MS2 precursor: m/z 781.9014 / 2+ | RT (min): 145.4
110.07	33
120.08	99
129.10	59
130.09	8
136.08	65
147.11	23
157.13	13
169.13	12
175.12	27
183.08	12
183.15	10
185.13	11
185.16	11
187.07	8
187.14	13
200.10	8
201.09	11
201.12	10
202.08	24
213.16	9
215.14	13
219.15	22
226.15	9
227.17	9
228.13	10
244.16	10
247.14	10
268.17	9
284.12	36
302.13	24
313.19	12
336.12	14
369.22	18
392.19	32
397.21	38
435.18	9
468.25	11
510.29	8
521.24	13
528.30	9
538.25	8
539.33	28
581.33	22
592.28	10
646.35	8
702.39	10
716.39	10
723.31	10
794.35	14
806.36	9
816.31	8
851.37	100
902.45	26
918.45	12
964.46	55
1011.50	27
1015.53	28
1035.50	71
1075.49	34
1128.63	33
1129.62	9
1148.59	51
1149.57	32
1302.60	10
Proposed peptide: EATILALGAMAEGGMK
Reliability: 99%
Alternative assignments: nothing close
Chemical formula: C66H115N17O22S2 | Monoisotopic mass: 1561.7844 Da | Matched intensity: 44% | Order taken from the database: E1-A2, G13-M15
Marked peaks:
129.10: y1-18
130.09: y1-17
147.11: y1
183.08: b2-18
201.09: b2
284.12: b3-18
302.13: b3
313.19: internal ALGA
392.19: y4
397.21: b4-18
510.29: b5-18
521.24: y5
528.30: b5
581.33: b6-18
592.28: y6
723.31: y7
794.35: y8
851.37: y9
964.46: y10
1035.50: y11
1148.59: y12

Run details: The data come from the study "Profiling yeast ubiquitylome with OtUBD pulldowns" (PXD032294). The sample analysed here came from Saccharomyces cerevisiae. Recorded for this sample: material: whole cell lysate, affinity pulldown eluate; medium: YPD; time: mid-exponential phase. The proteins were cleaved with trypsin. The peptides were measured on Q Exactive.